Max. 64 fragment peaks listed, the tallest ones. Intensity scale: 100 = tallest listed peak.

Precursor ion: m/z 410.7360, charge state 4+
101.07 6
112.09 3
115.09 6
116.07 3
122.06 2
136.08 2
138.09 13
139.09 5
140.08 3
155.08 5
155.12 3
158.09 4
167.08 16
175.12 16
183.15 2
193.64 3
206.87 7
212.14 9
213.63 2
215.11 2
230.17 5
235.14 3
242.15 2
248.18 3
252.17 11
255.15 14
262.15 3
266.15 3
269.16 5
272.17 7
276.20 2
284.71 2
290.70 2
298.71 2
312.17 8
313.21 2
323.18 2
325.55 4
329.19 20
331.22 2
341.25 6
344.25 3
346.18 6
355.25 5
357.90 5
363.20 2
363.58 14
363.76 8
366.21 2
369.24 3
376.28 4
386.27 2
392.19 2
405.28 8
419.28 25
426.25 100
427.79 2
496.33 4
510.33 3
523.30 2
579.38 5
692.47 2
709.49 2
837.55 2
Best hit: (tmt)-RPILQLS(ph)PPGPR (0.99)
Formula: C68[13C]4H124N20[15N]O20P
Precursor mass error: -1.5 ppm
Share of listed intensity explained: 58%
Species: Homo sapiens
Precursor neutral mass: 1638.915 Da
Residues whose order the peaks leave open: P2-I3, L6-S7
Marked peaks:
101.07 6 Q immonium
112.09 3 R-17 immonium
115.09 6 ?
116.07 3 ?
122.06 2 ?
136.08 2 ?
138.09 13 ?
139.09 5 ?
140.08 3 ?
155.08 5 internal-PG
155.12 3 ?
158.09 4 y1-17
167.08 16 ?
175.12 16 y1
183.15 2 ?
193.64 3 b1^2+
206.87 7 ?
212.14 9 ?
213.63 2 y4^2+
215.11 2 ?
230.17 5 intact tag
235.14 3 ?
242.15 2 internal-LQ
248.18 3 ?
252.17 11 ?
255.15 14 y2-17
262.15 3 y5^2+
266.15 3 ?
269.16 5 ?
272.17 7 y2
276.20 2 ?
284.71 2 ?
290.70 2 ?
298.71 2 b3^2+
312.17 8 y3-17
313.21 2 ?
323.18 2 ?
325.55 4 ?
329.19 20 y3
331.22 2 ?
341.25 6 ?
344.25 3 ?
346.18 6 ?
355.25 5 b4^2+
357.90 5 ?
363.20 2 ?
363.58 14 ?
363.76 8 ?
366.21 2 ?
369.24 3 ?
376.28 4 ?
386.27 2 b1
392.19 2 ?
405.28 8 ?
419.28 25 b5^2+
426.25 100 y4
427.79 2 ?
496.33 4 ?
510.33 3 b7-98^2+
523.30 2 y5
579.38 5 b3-17
692.47 2 b4-17
709.49 2 b4
837.55 2 b5

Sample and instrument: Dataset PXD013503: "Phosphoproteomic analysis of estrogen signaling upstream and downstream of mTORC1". Material from Homo sapiens was analysed. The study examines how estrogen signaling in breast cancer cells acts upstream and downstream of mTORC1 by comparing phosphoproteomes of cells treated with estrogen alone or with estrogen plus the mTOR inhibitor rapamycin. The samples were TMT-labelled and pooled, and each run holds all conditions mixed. Recorded for this sample: strain: MCF-7; material: cells; mixed conditions: estrogen; estrogen plus rapamycin. Recorded on Q Exactive.